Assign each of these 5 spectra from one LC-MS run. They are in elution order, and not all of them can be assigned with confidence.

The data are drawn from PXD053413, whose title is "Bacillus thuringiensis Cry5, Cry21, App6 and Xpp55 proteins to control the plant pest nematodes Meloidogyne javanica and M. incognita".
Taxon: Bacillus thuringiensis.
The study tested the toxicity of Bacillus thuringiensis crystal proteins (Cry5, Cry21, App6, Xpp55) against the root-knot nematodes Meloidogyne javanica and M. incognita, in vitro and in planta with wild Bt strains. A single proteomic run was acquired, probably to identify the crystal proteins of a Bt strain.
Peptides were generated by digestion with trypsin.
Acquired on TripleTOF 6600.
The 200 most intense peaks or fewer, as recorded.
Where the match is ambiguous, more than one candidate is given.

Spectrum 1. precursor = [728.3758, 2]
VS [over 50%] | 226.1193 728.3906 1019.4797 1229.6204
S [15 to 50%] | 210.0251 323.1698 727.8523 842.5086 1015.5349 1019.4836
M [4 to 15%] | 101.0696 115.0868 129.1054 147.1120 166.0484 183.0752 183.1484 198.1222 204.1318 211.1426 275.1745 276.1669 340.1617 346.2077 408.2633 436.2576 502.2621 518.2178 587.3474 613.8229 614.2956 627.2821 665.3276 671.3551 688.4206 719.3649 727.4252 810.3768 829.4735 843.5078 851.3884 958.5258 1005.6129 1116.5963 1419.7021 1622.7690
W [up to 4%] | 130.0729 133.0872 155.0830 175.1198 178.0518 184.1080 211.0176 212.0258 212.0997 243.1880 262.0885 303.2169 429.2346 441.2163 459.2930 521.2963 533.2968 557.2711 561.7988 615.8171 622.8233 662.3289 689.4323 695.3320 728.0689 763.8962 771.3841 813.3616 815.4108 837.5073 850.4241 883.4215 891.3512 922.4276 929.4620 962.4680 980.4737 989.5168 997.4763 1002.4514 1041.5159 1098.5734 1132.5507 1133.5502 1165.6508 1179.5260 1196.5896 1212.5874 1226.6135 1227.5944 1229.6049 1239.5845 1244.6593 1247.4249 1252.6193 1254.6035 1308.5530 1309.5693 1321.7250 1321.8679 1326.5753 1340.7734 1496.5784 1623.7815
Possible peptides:
1. NPQTGEEIQIAAGK | 99%
Fragment assignments: 101.0696 imm Q | 147.1120 y1 | 184.1080 a2 | 204.1318 y2 | 212.0997 b2 | 275.1745 y3 | 340.1617 b3 | 346.2077 y4 | 441.2163 b4 | 459.2930 y5 | 587.3474 y6 | 613.8229 y12-H2O 2+ | 622.8233 y12 2+ | 627.2821 b6 | 671.3551 y13 2+ | 719.3649 precursor-H2O 2+ | 829.4735 y8 | 851.3884 b8-H2O | 958.5258 y9 | 997.4763 b9 | 1015.5349 y10 | 1098.5734 y11-H2O | 1116.5963 y11 | 1226.6135 y12-H2O | 1244.6593 y12 | 1252.6193 b12

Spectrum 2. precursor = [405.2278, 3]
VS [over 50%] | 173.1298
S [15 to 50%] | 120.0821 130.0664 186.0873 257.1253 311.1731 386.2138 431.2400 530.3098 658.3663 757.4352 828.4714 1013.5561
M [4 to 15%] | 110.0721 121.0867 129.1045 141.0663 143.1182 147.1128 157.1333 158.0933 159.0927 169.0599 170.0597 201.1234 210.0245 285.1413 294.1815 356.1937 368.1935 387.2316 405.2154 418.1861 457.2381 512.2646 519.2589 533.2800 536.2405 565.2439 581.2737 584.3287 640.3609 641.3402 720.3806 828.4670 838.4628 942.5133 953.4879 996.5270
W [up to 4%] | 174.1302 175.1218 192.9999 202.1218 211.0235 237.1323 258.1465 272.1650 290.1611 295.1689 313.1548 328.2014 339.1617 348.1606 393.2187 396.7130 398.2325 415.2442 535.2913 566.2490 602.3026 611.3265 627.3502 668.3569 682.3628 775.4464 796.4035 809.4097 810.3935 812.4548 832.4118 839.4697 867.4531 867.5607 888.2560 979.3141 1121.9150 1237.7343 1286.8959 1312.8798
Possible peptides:
1. SIANAVQVHFK | 99%
Fragment assignments: 110.0721 imm H | 120.0821 imm F | 121.0867 imm F iso1 | 147.1128 y1 | 158.0933 internal AN-CO | 173.1298 a2 | 186.0873 internal AN | 201.1234 b2 | 237.1323 internal VH | 257.1253 internal ANA | 294.1815 y2 | 356.1937 internal ANAV | 368.1935 b4-H2O | 431.2400 y3 | 457.2381 b5 | 512.2646 internal QVHF | 530.3098 y4 | 641.3402 y5-NH3 | 658.3663 y5 | 757.4352 y6 | 828.4714 y7 | 942.5133 y8 | 996.5270 y9-NH3 | 1013.5561 y9

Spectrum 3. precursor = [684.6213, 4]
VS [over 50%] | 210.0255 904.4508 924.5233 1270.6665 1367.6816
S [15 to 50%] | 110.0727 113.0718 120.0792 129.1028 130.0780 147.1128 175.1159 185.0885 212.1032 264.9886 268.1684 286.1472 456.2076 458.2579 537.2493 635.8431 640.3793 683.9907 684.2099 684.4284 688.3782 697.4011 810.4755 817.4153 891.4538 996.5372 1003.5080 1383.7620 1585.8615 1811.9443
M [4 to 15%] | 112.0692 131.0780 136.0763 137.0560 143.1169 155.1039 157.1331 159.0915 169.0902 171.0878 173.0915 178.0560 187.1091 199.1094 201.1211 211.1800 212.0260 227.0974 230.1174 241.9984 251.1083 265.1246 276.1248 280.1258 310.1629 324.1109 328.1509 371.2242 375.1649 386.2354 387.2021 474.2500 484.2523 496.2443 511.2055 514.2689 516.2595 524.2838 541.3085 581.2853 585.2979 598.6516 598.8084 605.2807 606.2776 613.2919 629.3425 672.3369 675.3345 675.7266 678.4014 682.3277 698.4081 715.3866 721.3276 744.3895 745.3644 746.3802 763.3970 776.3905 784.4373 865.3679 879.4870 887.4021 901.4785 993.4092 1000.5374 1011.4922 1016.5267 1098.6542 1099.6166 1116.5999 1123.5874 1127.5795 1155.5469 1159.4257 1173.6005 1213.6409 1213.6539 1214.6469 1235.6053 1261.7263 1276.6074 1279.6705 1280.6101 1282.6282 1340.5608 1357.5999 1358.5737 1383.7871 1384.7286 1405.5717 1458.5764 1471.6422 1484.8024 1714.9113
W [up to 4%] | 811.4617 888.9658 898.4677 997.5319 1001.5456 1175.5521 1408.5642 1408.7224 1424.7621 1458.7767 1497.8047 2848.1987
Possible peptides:
1. KLNQGVGLNPETTIGPLVSEEQQKR | 99%
Fragment assignments: 175.1159 y1 | 328.1509 internal PET | 524.2838 b5-NH3 | 541.3085 b5 | 598.8084 y10-NH3 2+ | 635.8431 y11 2+ | 640.3793 b6 | 688.3782 y5 | 697.4011 b7 | 698.4081 b7 iso1 | 784.4373 y14-H2O 2+ | 810.4755 b8 | 817.4153 y6 | 904.4508 y7 | 924.5233 b9 | 1003.5080 y8 | 1116.5999 y9 | 1213.6539 y10 | 1214.6469 y10 iso1 | 1270.6665 y11 | 1383.7620 y12 | 1484.8024 y13 | 1585.8615 y14 | 1714.9113 y15 | 1811.9443 y16

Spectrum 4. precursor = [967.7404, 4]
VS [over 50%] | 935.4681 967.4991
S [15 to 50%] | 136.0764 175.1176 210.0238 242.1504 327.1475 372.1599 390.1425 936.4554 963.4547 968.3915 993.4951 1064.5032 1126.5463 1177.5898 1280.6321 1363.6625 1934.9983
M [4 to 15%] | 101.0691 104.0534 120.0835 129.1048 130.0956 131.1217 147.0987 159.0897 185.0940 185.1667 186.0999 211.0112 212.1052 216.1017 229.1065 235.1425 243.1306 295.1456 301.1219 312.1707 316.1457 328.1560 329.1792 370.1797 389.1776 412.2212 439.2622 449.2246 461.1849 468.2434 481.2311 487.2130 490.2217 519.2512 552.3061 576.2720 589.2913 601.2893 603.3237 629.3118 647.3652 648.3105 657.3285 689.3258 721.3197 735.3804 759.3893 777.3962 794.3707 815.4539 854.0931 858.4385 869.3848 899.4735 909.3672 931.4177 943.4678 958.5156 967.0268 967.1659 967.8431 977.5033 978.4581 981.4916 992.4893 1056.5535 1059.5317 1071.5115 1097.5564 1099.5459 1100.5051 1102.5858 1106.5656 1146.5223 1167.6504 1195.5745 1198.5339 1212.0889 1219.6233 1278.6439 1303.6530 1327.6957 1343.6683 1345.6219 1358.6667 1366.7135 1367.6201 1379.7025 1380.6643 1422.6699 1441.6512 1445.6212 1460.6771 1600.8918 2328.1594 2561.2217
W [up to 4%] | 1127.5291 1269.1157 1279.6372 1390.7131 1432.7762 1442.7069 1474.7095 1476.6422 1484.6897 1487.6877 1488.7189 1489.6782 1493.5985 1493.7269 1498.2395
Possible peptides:
1. IQSQLSTVQAYIIMTDKDELPNTTLEPVYHYEK | 45%
2. IQSQLSTVQAYIIMTDKDEIPNTTLEPVYHYEK | 45%
Leucine and isoleucine cannot be told apart here.
Fragment assignments, taking the likeliest candidate: 104.0534 imm M | 136.0764 imm Y | 242.1504 b2 | 329.1792 b3 | 370.1797 y5 2+ | 468.2434 y7 2+ | 552.3061 b5-H2O | 576.2720 y4 | 589.2913 y9 2+ | 721.3197 y5-H2O | 935.4681 y7 | 1056.5535 b10 | 1064.5032 y8 | 1177.5898 y9 | 1212.0889 y20 2+ | 1219.6233 b11 | 1278.6439 y10 | 1279.6372 y10 iso1 | 1379.7025 y11 | 1493.7269 y12

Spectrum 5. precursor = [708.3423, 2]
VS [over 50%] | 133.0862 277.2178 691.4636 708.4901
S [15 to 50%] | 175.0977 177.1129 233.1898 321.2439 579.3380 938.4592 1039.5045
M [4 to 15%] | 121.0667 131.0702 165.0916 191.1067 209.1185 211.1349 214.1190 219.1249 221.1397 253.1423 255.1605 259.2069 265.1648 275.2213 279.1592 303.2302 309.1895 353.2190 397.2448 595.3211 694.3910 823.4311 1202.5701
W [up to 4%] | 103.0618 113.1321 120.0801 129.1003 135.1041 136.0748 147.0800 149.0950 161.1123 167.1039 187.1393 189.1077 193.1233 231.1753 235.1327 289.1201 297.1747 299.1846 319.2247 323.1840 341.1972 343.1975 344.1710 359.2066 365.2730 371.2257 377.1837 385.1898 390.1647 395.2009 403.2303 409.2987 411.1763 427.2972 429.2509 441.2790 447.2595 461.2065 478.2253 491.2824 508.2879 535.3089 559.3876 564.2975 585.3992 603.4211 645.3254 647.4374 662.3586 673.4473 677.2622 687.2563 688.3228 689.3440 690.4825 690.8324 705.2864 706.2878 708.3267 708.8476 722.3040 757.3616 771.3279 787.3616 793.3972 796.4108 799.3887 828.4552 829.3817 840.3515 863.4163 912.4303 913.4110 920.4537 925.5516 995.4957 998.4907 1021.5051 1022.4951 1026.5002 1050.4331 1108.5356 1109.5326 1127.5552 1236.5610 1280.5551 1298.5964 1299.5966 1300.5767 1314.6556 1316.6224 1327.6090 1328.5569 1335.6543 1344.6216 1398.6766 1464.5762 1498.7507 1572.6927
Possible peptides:
1. VNYTDEVSIGYR | 90%
Fragment assignments: 136.0748 imm Y | 214.1190 b2 | 377.1837 b3 | 395.2009 y3 | 461.2065 b4-NH3 | 478.2253 b4 | 508.2879 y4 | 595.3211 y5 | 694.3910 y6 | 722.3040 b6 | 823.4311 y7 | 920.4537 y8-H2O | 938.4592 y8 | 1021.5051 y9-H2O | 1022.4951 y9-NH3 | 1039.5045 y9 | 1202.5701 y10 | 1298.5964 y11-H2O | 1299.5966 y11-NH3 | 1316.6224 y11